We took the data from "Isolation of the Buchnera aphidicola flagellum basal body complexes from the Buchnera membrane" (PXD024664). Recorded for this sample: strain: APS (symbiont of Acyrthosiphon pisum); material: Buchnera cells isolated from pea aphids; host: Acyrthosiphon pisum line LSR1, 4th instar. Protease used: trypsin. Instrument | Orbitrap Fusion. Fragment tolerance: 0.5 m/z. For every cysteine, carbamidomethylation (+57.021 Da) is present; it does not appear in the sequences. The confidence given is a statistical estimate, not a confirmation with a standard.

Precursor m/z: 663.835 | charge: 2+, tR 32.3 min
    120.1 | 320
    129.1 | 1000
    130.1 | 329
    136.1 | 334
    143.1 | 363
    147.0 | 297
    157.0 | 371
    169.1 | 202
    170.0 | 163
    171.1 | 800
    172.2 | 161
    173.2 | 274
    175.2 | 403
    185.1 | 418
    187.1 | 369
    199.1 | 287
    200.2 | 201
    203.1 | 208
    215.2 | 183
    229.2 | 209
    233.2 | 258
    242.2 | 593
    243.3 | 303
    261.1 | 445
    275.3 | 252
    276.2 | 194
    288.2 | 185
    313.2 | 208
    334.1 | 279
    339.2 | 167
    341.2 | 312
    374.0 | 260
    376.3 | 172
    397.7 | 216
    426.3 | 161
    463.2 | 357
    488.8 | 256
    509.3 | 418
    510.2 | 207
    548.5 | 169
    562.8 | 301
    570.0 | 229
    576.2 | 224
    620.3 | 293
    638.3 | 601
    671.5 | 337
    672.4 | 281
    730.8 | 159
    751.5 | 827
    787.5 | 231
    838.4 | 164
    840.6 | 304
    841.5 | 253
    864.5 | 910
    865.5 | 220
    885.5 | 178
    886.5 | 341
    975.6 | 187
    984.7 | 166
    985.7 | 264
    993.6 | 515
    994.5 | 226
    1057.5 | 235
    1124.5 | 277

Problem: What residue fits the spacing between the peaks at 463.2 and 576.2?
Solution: A residue mass of 113.1, that of leucine or isoleucine (L/I), matches the observed gap of 113.0.

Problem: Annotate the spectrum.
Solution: y1-H2O (129.1) | y7 (864.5) | y6 (751.5) | y5 (638.3) | y8 (993.6) | b2-H2O (185.1) | y4 (509.3) | a2 (175.2) | b4 (463.2) | imm F (120.1) | y9^2 (562.8) | y1 (147.0) | y5-H2O or y10^2 (620.3) | b3 (334.1) | y9 (1124.5) | y2 (275.3) | y8 iso1 (994.5) | b5 (576.2) | y7 iso1 (865.5) | b2 (203.1) | y6^2 (376.3)

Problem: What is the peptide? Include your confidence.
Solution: SDMELLESFKK [near certain]

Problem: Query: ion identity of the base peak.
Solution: The ion y1-H2O accounts for m/z 129.1: the last residue (K), charge 1+ after loss of water.

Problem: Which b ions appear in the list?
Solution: b2, b3, b4 and b5.